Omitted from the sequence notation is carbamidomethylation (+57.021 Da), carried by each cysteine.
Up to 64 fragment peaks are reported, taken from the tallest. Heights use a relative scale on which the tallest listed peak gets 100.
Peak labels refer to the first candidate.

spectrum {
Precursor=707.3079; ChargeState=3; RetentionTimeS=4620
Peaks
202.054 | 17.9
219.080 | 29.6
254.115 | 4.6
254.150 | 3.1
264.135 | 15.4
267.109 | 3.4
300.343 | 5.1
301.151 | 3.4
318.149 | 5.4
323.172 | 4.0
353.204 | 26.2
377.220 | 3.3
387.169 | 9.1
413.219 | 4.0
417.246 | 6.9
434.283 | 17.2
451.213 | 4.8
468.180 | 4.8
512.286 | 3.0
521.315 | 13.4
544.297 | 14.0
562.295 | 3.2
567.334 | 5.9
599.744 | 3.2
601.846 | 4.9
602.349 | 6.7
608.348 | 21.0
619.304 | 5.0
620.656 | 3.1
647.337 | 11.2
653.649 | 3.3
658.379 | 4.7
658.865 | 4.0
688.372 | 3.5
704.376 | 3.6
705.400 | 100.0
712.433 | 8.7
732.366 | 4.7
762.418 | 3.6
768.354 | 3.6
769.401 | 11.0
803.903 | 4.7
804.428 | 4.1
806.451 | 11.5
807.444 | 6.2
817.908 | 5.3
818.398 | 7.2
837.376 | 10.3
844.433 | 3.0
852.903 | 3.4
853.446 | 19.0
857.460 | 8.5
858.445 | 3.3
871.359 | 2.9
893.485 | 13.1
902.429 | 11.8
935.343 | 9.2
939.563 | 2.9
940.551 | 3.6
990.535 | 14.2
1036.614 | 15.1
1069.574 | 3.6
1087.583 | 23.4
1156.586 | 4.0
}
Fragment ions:
705.400	y7
219.080	b2
353.204	y7²⁺
1087.583	y11
608.348	y6
434.283	y4
990.535	y10
544.297	y11²⁺
521.315	y5
893.485	y9
902.429	y17-H3PO4²⁺
806.451	y8
647.337	y13-H3PO4²⁺
769.401	y15-H3PO4²⁺
935.343	b8-H3PO4
387.169	b4-H3PO4
318.149	b3
468.180	b8-H3PO4²⁺
768.354	b7-H3PO4
1069.574	y11-H2O
688.372	y7-NH3
852.903	y16-H3PO4²⁺
254.150	b3-CH4SO
Candidate: AM(+15.99)VS(+79.97)PFHS(+79.97)PPSTPSSPGVR(+6.02)
Reliability: almost certain, 99%
Alternative assignments: none found
PTMs: oxidation on M2, phosphorylation on S4, phosphorylation on S8 and a heavy SILAC label on R19 | Elemental formula: C79[13C]6H134N24O33P2S | Error: +3.6 ppm | Explained intensity: 60% | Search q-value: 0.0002 | Protein: CapZ-interacting protein (RCSD1, Q6JBY9) | Location: 113-131 | Species: Homo sapiens | Observed mass: 2118.902 Da

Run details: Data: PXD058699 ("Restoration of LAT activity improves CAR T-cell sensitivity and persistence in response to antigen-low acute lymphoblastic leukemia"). The analysed material came from Homo sapiens. Proteins were proteolysed with trypsin. Run on Q Exactive HF-X, fragmented with HCD.